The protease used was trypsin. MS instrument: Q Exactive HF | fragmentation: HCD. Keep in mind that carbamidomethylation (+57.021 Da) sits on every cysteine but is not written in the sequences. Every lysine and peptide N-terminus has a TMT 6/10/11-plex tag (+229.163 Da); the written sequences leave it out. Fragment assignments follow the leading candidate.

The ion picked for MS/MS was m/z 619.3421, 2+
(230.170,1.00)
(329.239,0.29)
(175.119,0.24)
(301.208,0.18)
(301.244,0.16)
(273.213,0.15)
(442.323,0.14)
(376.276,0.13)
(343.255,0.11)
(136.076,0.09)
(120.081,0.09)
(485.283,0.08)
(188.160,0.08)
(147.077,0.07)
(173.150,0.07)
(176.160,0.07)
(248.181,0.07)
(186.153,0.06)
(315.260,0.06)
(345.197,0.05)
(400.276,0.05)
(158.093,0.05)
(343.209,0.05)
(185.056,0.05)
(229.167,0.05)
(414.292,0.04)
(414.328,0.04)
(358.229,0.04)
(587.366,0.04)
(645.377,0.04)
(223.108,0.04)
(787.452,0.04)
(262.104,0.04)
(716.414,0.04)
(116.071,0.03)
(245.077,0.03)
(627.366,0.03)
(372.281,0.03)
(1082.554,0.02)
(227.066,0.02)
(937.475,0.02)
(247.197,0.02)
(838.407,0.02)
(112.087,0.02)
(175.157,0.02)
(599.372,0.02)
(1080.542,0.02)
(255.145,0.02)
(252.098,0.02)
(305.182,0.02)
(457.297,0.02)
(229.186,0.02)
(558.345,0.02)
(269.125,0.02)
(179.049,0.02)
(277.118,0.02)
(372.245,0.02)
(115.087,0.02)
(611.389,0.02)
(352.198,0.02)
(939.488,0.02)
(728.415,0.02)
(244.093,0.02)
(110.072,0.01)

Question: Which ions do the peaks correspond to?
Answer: y1 +R = 175.119, y8 = 838.407, y9 +V = 937.475, b1 +A = 301.208, b2 +V = 400.276, b3 +G = 457.297, b4 +T = 558.345, b5 +S = 645.377, b6 +A = 716.414, b7 +A = 787.452, y1-NH3 = 158.093, b5-H2O = 627.366, a1 = 273.213, a2 = 372.281, R-NH3 immonium = 112.087, F immonium = 120.081, whole tag = 230.170

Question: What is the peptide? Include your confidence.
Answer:
#1 AVGTSAAFER: confident, 99%

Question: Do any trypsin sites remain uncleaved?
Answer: None were missed.

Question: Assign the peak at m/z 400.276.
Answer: That peak, m/z 400.276, is b2: the first 2 residues (AV), charge 1+.

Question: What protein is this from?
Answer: Uncharacterized protein (EHUX00137_LOCUS47734, A0A7S3U266), residues 179 to 188.